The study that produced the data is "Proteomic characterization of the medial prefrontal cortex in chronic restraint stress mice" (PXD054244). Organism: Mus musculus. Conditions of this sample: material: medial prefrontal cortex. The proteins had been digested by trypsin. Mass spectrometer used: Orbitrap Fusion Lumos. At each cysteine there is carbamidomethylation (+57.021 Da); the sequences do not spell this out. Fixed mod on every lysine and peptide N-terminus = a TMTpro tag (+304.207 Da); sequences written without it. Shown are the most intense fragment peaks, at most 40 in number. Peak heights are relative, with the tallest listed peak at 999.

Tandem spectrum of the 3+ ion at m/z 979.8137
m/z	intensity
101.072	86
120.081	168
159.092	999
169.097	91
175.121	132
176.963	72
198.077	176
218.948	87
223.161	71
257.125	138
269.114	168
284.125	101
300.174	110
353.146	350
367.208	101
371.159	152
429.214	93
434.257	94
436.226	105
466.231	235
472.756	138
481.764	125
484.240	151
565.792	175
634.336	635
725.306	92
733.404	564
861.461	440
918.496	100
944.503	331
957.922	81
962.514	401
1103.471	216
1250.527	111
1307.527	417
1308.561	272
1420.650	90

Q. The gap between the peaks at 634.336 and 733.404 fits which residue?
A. The gap amounts to 99.068; the matching residue is valine (V) at residue mass 99.068.

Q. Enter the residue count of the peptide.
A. It has 21 residues.

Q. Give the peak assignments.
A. y1 +R = 175.121, y3 +NF = 436.226, y5 +CE = 725.306, y8 +SQY = 1103.471, y9 +F = 1250.527, y10 +G = 1307.527, y11 +I = 1420.650, b1 +E = 434.257, b3 +AE = 634.336, b4 +V = 733.404, b5 +Q = 861.461, b6 +T = 962.514, b6-H2O = 944.503, int(QQ) = 257.125, imm. Q = 101.072, imm. F = 120.081, imm. W = 159.092

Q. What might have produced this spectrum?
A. EAEVQTWLQQIGFSQYCENFR
Reliability: 99%

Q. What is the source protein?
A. NAD(+) hydrolase SARM1 (Sarm1, Q6PDS3), residues 414 to 434.

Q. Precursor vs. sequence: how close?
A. Using the theoretical m/z of 979.8102, one obtains an error of +3.6 ppm.

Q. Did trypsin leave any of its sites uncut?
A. Zero missed sites.

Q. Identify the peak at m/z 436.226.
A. The ion y3 gives the peak at m/z 436.226; it corresponds to the last 3 residues (NFR), charge 1+.